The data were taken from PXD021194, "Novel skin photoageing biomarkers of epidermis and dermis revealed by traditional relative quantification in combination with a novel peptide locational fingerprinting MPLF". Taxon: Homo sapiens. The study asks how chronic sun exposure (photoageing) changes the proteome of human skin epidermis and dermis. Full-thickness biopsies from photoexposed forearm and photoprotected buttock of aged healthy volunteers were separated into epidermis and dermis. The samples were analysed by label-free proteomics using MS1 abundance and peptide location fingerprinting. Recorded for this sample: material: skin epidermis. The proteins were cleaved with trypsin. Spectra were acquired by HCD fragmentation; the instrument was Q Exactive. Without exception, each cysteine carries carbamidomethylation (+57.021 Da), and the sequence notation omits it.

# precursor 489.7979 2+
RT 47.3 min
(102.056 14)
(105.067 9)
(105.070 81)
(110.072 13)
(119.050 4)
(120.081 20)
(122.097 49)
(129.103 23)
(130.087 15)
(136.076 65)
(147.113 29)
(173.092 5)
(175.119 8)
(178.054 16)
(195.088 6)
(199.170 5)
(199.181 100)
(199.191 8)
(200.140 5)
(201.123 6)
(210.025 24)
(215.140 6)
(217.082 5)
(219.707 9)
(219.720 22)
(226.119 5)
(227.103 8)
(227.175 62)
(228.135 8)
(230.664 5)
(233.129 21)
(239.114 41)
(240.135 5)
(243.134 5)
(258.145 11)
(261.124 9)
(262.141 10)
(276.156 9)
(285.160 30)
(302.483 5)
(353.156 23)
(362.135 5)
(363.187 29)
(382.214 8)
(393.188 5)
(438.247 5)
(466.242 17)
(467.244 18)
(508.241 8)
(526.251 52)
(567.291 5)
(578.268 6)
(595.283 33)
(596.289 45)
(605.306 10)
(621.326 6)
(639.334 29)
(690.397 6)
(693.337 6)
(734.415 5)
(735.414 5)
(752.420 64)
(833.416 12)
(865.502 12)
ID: LLLIYSEK
Assignment confidence: high, 99%
Also possible: -
Formula: C47H79N9O13; Error: +1.5 ppm; Protein: Serpin A12 (SERPINA12, Q8IW75); Precursor neutral mass: 977.581 Da; Order not fixed by the main ion series: none
Annotation:
E immonium 102.056
y1-H2O 129.103
y1-NH3 130.087
Y immonium 136.076
y1 147.113
a2 199.181
SE internal 217.082
b2 227.175
y2-H2O 258.145
y2 276.156
y3 363.187
y4-H2O 508.241
y4 526.251
y5-H2O 621.326
y5 639.334
y6-H2O 734.415
y6 752.420
y7 865.502